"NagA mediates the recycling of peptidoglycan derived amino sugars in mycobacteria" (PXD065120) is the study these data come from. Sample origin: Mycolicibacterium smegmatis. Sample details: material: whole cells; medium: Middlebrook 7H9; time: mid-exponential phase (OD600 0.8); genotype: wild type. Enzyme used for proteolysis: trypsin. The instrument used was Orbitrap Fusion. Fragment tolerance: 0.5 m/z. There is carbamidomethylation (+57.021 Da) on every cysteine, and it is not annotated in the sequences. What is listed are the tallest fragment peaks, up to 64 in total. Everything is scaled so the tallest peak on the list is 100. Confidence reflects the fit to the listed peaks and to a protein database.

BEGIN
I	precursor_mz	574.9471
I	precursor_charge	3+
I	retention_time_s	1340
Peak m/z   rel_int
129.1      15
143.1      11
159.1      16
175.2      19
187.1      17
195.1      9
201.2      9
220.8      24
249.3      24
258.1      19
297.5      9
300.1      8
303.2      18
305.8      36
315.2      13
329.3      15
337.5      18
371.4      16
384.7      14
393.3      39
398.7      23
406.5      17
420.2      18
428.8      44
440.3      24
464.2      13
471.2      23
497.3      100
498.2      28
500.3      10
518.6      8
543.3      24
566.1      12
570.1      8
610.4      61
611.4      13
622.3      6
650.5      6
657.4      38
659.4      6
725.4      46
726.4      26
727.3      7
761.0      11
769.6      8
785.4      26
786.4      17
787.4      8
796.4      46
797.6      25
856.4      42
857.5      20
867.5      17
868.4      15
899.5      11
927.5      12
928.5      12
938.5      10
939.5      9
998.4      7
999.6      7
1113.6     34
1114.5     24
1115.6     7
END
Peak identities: 159.1 (a2), 175.2 (y1), 187.1 (b2), 220.8 (y4^2+), 249.3 (y5^2+), 303.2 (y3), 305.8 (y6^2+), 315.2 (b3), 329.3 (b6^2+), 393.3 (b7^2+), 398.7 (y8^2+), 428.8 (b8^2+), 440.3 (y4), 464.2 (b9^2+), 471.2 (b4), 497.3 (y5), 498.2 (y5 isotope), 610.4 (y6), 611.4 (y6 isotope), 657.4 (b6), 725.4 (y7), 726.4 (y7 isotope), 785.4 (b7), 786.4 (b7 isotope), 796.4 (y8), 797.6 (y8 isotope), 856.4 (b8), 857.5 (b8 isotope), 867.5 (y9), 927.5 (b9), 938.5 (y10), 998.4 (b10), 1113.6 (b11), 1114.5 (b11 isotope)
ID: DAQRGEQAAADIGHGAR (confident)
Elemental formula: C68H111N27O26; Calculated monoisotopic mass: 1721.8194 Da; Precursor error: +0.1 ppm; Share of listed intensity explained: 74%; Bond coverage: 13 of 16; Protein: Oxidoreductase, short chain dehydrogenase/reductase family protein (MSMEG_6753, A0R723); Position in protein: 38-54; Species: Mycolicibacterium smegmatis; Precursor neutral mass: 1721.819 Da